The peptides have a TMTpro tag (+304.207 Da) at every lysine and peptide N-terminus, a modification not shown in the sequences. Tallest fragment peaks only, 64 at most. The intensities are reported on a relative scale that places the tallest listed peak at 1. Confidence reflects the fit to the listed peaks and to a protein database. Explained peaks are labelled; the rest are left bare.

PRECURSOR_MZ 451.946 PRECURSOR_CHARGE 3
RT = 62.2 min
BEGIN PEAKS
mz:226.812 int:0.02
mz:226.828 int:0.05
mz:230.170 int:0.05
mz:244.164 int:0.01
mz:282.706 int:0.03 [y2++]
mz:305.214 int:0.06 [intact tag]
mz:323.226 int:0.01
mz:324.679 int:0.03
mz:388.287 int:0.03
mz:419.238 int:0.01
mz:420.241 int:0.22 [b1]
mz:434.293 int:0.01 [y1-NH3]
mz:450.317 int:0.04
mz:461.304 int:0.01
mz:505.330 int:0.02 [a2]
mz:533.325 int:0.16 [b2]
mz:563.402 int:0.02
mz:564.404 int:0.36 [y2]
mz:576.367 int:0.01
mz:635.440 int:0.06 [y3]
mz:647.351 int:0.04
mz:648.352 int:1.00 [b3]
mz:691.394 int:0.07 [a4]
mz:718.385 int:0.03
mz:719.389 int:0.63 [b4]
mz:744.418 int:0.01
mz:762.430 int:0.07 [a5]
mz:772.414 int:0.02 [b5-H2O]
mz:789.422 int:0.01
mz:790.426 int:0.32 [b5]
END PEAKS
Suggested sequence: DLDAALK (confidence 65%); or DLDAAIK (confidence 30%)
The sequence fits with Ile and with Leu.

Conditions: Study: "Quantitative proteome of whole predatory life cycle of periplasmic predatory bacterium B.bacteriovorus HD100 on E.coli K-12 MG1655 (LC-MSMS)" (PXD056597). Origin (species): Bdellovibrio bacteriovorus HD100. Sample details: strain: HD100 and K-12 MG1655; material: cell pellet; genotype: wild type; medium: Ca/HEPES buffer. Proteolysis was carried out with trypsin. The instrument used was Orbitrap Fusion Lumos.